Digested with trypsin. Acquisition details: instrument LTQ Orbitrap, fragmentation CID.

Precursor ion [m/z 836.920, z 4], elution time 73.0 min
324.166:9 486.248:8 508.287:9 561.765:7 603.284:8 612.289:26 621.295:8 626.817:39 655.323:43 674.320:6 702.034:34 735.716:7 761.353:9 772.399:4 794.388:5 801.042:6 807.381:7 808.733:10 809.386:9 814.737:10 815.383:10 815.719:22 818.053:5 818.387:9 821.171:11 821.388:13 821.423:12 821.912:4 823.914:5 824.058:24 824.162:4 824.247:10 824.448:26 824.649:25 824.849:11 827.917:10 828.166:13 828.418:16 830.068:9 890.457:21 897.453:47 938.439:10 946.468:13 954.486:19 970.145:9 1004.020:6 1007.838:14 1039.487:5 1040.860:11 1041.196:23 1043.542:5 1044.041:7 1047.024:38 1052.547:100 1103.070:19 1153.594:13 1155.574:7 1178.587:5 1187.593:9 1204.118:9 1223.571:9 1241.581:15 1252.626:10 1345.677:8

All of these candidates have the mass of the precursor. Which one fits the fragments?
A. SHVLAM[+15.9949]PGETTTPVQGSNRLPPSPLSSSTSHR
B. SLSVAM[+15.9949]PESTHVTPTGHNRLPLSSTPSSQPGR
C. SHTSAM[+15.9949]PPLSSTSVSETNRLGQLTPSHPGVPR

Candidate A. b and y ions matched to peaks: 30 for A, 0 for B and 4 for C.

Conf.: confident
Annotated peaks:
674.320	y6
761.353	y7 +S
486.248	y9++ +PL
1155.574	y11 +PS
1252.626	y12 +P
626.817	y12++
890.457	y17++
954.486	y18++ +Q
1004.020	y19++ +V
1052.547	y20++ +P
702.034	y20+++
1103.070	y21++ +T
735.716	y21+++
1153.594	y22++ +T
1204.118	y23++ +T
1345.677	y26++ +PGE
897.453	y26+++
946.468	y27+++ +M[+15.9949]
970.145	y28+++ +A
1007.838	y29+++ +L
1040.860	y30+++ +V
324.166	b3 +SHV
508.287	b5 +LA
655.323	b6 +M[+15.9949]
938.439	b9 +PGE
1039.487	b10 +T
1241.581	b12 +TT
621.295	b12++
1047.024	b20++
1187.593	b23++ +PPS
1043.542	y20-H2O++
1044.041	y20-NH3++
561.765	b11-H2O++
1223.571	b12-H2O
612.289	b12-H2O++
1178.587	b23-H2O++
1041.196	y30+++ isotope